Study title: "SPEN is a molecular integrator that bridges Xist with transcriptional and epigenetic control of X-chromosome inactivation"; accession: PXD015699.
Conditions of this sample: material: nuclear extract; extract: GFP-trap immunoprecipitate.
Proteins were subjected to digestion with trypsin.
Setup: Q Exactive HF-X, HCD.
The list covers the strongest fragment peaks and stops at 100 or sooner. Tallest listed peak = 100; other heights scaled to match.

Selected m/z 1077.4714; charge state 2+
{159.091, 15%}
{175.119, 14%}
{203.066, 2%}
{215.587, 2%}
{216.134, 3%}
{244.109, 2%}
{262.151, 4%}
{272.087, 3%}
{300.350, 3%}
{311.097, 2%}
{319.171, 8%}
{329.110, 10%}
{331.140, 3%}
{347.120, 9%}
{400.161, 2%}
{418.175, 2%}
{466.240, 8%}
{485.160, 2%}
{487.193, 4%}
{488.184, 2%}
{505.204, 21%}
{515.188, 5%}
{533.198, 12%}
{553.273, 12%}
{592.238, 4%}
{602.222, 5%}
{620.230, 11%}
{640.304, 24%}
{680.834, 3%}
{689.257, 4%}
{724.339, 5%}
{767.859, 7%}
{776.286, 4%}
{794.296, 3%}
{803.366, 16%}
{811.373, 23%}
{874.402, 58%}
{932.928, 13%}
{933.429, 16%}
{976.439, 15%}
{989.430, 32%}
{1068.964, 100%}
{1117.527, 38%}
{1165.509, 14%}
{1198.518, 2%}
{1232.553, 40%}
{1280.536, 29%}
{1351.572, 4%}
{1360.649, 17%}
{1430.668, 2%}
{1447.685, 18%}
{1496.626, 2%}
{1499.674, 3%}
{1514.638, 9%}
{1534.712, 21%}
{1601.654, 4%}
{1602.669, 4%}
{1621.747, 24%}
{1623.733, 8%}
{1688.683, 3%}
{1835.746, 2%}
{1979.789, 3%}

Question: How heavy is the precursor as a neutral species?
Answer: Using (m/z − 1.00728) × 2, the mass is 2152.928 Da.

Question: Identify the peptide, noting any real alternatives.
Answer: DSSGWSSSKDKDAYSSFGSR
How sure: 0.99
Not ruled out: none in contention

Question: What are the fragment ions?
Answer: 159.091 -> imm W, 175.119 -> y1, 203.066 -> b2, 216.134 -> SK internal, 244.109 -> GW internal, 262.151 -> y2, 272.087 -> b3-H2O, 319.171 -> y3, 329.110 -> b4-H2O, 331.140 -> SGW internal, 347.120 -> b4, 418.175 -> SSGW internal, 466.240 -> y4, 505.204 -> a5, 515.188 -> b5-H2O, 533.198 -> b5, 553.273 -> y5, 592.238 -> a6, 602.222 -> b6-H2O, 620.230 -> b6, 640.304 -> y6, 680.834 -> y12++, 689.257 -> b7-H2O, 724.339 -> y13++, 767.859 -> y14++, 776.286 -> b8-H2O, 794.296 -> b8, 803.366 -> y7, 811.373 -> y15++, 874.402 -> y8, 932.928 -> y17++, 933.429 -> y17++ isotope, 976.439 -> y18++, 989.430 -> y9, 1068.964 -> precursor-NH3++, 1117.527 -> y10, 1165.509 -> b11, 1232.553 -> y11, 1280.536 -> b12, 1351.572 -> b13, 1360.649 -> y12, 1447.685 -> y13, 1496.626 -> b14-H2O, 1514.638 -> b14, 1534.712 -> y14, 1601.654 -> b15, 1602.669 -> b15 isotope, 1621.747 -> y15

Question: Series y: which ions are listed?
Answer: y1, y2, y3, y4, y5, y6, y7, y8, y9, y10, y11, y12, y13, y14, y15, y17 and y18.